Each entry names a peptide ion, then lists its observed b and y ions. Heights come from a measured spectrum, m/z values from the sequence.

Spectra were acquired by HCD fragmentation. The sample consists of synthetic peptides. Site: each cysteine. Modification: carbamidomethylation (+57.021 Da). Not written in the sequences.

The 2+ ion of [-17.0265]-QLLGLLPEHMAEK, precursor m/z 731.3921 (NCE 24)
147.113 (5) (y1)
276.155 (3) (y2)
338.207 (8) (b3)
347.193 (4) (y3)
395.229 (44) (b4)
421.197 (3) (y7++)
477.739 (4) (y8++)
478.233 (5) (y4)
508.313 (58) (b5)
534.281 (3) (y9++)
562.792 (12) (y10++)
615.292 (3) (y5)
619.334 (11) (y11++)
621.397 (13) (b6)
744.334 (2) (y6)
841.387 (100) (y7)
954.471 (32) (y8)
984.551 (3) (b9)
1067.555 (3) (y9)
1124.577 (7) (y10)
1315.672 (7) (b12)

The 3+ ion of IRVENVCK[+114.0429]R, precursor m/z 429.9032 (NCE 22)
175.119 (9) (y1)
209.132 (1) (y2++)
249.655 (4) (b4++)
270.192 (4) (b2)
289.147 (18) (y3++)
306.677 (22) (b5++)
338.682 (26) (y4++)
356.211 (11) (b6++)
369.261 (2) (b3)
395.703 (5) (y5++)
417.257 (38) (y2)
436.226 (2) (b7++)
498.303 (16) (b4)
509.759 (2) (y7++)
557.295 (1) (b8++)
577.287 (100) (y3)
612.346 (87) (b5)
676.356 (8) (y4)
711.415 (17) (b6)
790.399 (1) (y5)

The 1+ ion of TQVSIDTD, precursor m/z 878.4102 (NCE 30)
230.114 (100) (b2)
235.092 (8) (y2)
329.182 (36) (b3)
350.119 (10) (y3)
416.214 (18) (b4)
529.298 (3) (b5)
550.235 (3) (y5)
644.325 (4) (b6)
649.304 (3) (y6)
745.373 (2) (b7)

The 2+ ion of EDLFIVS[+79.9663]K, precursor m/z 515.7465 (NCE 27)
147.113 (60) (y1)
245.077 (79) (b2)
314.111 (54) (y2)
358.161 (25) (b3)
413.180 (30) (y3)
451.225 (18) (y7++)
526.264 (78) (y4)
673.332 (100) (y5)
786.416 (33) (y6)

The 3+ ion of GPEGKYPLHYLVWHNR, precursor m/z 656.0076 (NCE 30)
155.081 (46) (b2)
175.119 (38) (y1)
284.124 (23) (b3)
426.221 (15) (y3)
490.253 (77) (b9++)
494.262 (15) (y7++)
562.791 (38) (y8++)
571.785 (77) (b10++)
612.300 (92) (y4)
628.327 (62) (b11++)
632.304 (15) (b6)
667.859 (38) (y10++)
677.861 (31) (b12++)
711.369 (69) (y5)
749.391 (62) (y11++)
824.453 (100) (y6)
841.949 (69) (y13++)
842.441 (85) (b8)
906.471 (54) (y14++)
979.500 (15) (b9)
987.516 (77) (y7)
1124.575 (8) (y8)

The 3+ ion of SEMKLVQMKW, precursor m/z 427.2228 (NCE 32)
205.097 (100) (y1)
217.082 (93) (b2)
333.192 (79) (y2)
464.233 (42) (y3)
466.773 (22) (y7++)
532.293 (34) (y8++)
589.301 (49) (b5)
592.291 (51) (y4)
691.360 (38) (y5)
804.444 (53) (y6)

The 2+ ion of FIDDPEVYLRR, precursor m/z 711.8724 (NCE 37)
175.119 (16) (y1)
261.160 (4) (b2)
353.722 (9) (y5++)
376.187 (2) (b3)
418.243 (2) (y6++)
444.304 (1) (y3)
466.769 (100) (y7++)
491.214 (1) (b4)
524.283 (5) (y8++)
607.367 (3) (y4)
638.338 (1) (y10++)
706.436 (3) (y5)
835.478 (2) (y6)
932.531 (7) (y7)
1162.585 (1) (y9)